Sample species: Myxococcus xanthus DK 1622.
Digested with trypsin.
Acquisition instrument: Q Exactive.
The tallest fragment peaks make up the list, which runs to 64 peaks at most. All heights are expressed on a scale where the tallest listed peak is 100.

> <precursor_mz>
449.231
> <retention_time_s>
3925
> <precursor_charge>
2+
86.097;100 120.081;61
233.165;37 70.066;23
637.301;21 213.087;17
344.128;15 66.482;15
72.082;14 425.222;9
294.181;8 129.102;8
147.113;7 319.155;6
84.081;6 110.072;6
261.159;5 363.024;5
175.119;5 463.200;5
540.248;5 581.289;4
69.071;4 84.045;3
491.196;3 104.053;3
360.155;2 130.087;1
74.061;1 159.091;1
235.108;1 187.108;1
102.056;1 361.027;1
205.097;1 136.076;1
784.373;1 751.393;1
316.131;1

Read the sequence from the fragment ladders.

The neutral mass calculated from the precursor m/z 449.231 and charge 2+ is 896.447 Da.

The y series goes from the C-terminus, and its starting value is water plus a proton (19.018):
y1 147.113: +128.095 = K
y2 294.181: +147.068 = F
y3 425.222: +131.041 = M
y4 540.248: +115.026 = D
y5 637.301: +97.053 = P
y6 784.373: +147.072 = F
Gap from the last y ion to MH+: 113.08 = L/I

The matched sequence, IFPDMFK, has a theoretical mass of 896.447 Da. Note that the steps do not separate L from I.

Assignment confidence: secure, 99%
Peak labels: [(70.07, "immonium P"), (84.08, "immonium K-NH3"), (86.10, "immonium L/I"), (104.05, "immonium M"), (120.08, "immonium F"), (129.10, "y1-H2O+"), (130.09, "y1-NH3+"), (147.11, "y1+"), (213.09, "internal-PD"), (233.17, "a2+"), (261.16, "b2+"), (294.18, "y2+"), (319.16, "y5++"), (344.13, "internal-PDM"), (360.16, "internal-FPD"), (425.22, "y3+"), (491.20, "internal-FPDM"), (540.25, "y4+"), (637.30, "y5+"), (784.37, "y6+")]